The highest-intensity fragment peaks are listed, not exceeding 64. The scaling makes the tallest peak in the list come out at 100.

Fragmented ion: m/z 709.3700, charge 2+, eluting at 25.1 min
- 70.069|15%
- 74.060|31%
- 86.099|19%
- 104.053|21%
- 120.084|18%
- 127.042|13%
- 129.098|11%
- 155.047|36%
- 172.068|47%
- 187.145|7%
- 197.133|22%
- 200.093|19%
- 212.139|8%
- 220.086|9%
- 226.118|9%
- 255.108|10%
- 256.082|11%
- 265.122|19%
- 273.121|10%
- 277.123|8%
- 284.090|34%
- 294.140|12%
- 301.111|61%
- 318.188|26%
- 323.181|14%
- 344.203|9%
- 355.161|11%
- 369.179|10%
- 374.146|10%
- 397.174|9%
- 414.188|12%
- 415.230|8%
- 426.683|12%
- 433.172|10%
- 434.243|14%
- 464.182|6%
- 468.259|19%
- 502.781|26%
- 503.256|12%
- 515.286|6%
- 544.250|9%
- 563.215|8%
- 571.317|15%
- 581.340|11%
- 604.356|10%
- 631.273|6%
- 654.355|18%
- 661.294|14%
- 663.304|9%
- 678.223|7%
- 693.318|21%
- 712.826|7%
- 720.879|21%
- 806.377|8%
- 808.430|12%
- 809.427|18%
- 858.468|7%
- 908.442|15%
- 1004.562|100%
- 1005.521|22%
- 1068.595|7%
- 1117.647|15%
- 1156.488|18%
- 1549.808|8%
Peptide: GNEIPVFGLGTWK (very likely, 90%)
Mods: none
Molecular formula: C67H100N16O18
Theoretical neutral mass: 1416.7402 Da
Backbone bonds with an ion: 6 of 12
Protein match: Aldose reductase (551968, A0A7M7RB96)
Assignments: 434.243 is y3 | 604.356 is y5 | 808.430 is y7 | 1004.562 is y9 | 502.781 is y9++ | 1117.647 is y10 | 172.068 is b2 | 301.111 is b3 | 414.188 is b4 | 155.047 is b2-NH3 | 284.090 is b3-NH3 | 397.174 is b4-NH3 | 273.121 is a3 | 571.317 is PVFGLG internal | 74.060 is immonium T | 86.099 is immonium L/I

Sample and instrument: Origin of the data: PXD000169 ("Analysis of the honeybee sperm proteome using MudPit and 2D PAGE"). Organism of origin: Apis mellifera. Sample details: material: sperm; time: adult male, 2-3 weeks after emergence; method: MudPIT, strong cation exchange then C18, Agilent QTOF. Cleavage enzyme: trypsin.